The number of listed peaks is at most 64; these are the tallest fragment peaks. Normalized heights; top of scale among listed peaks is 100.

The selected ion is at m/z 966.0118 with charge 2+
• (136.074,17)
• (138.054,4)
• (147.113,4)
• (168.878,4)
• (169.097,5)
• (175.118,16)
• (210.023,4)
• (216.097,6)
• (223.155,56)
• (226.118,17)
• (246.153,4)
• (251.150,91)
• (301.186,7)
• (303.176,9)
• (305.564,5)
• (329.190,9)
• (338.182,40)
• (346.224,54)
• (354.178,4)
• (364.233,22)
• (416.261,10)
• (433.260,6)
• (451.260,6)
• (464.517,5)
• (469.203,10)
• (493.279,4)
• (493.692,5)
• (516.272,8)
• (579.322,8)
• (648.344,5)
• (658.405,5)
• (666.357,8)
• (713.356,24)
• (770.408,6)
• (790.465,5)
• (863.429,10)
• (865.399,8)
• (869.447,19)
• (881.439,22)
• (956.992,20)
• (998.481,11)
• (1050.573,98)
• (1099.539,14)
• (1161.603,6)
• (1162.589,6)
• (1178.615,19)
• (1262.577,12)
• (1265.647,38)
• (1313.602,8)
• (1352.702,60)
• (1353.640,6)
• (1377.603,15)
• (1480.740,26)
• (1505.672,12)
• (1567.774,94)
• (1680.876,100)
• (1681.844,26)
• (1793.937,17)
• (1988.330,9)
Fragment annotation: 175.12 -> y1 +R | 246.15 -> y2 +A | 303.18 -> y3 +G | 416.26 -> y4 +L | 790.47 -> y7 +NFI | 1050.57 -> y9 +PY | 1178.62 -> y10 +Q | 1265.65 -> y11 +S | 1352.70 -> y12 +S | 1480.74 -> y13 +Q | 1567.77 -> y14 +S | 1680.88 -> y15 +L | 1793.94 -> y16 +L | 251.15 -> b2 +HL | 364.23 -> b3 +L | 451.26 -> b4 +S | 579.32 -> b5 +Q | 666.36 -> b6 +S | 881.44 -> b8 +SQ | 1161.60 -> y10-NH3 | 346.22 -> b3-H2O | 433.26 -> b4-H2O | 648.34 -> b6-H2O | 863.43 -> b8-H2O | 223.16 -> a2 | 956.99 -> prec-H2O^2 | 216.10 -> internal-SQ | 226.12 -> internal-QP | 136.07 -> Y immonium
Assignment: HLLSQSSQPYNFILGAR
Confidence: 0.99
Lower-ranked matches: nothing close
Mods: none
Calculated monoisotopic mass: 1930.0061 Da
Intensity explained: 74%
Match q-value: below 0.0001
Protein: Uncharacterized protein (SMACR_03255, A0A8S9A0D6)
Organism: Sordaria macrospora
Neutral mass: 1930.009 Da
Order taken from the database: P9-Y10, N11-I13

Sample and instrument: Origin (species): Sordaria macrospora. Sample conditions: strain: R19027 (wild type); genotype: wild type; genome: PRJNA391581; material: mycelium; time: 7 days; medium: BMM liquid medium; method: trypsin digestion, pH 8. The enzyme used for digestion was trypsin.